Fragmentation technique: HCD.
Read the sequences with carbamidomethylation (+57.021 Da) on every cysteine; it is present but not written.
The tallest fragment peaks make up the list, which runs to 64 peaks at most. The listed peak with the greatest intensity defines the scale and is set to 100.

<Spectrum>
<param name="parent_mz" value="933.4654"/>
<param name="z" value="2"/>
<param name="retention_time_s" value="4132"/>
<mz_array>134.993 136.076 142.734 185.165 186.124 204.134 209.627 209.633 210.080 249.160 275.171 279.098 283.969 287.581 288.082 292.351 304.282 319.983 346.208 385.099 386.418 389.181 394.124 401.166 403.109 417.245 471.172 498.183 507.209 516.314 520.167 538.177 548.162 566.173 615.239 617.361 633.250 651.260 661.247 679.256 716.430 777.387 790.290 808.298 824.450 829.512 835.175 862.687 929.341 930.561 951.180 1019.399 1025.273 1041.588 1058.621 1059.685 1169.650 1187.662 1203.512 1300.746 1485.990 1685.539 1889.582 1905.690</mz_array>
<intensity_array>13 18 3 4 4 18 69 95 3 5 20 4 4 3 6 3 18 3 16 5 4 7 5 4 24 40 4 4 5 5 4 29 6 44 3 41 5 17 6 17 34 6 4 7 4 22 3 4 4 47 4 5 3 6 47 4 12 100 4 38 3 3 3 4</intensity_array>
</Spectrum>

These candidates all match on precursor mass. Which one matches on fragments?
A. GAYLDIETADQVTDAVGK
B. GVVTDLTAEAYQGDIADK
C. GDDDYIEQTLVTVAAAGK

C, that is, GDDDYIEQTLVTVAAAGK. Matched b and y ions per candidate: 1 for A, 0 for B and 17 for C.

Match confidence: confident
Matched peaks:
immonium Y	136.076
y2-H2O	186.124
y2	204.134
y3	275.171
internal DY	279.098
b3	288.082
y4	346.208
b4-H2O	385.099
internal DDY	394.124
b4	403.109
y5	417.245
internal DDYI	507.209
y6	516.314
a5	538.177
b5-H2O	548.162
b5	566.173
y7	617.361
a6	651.260
b6-H2O	661.247
b6	679.256
y8	716.430
b7-H2O	790.290
b7	808.298
y9	829.512
y10	930.561
b9-H2O	1019.399
y11-NH3	1041.588
y11	1058.621
y12-H2O	1169.650
y12	1187.662
y13	1300.746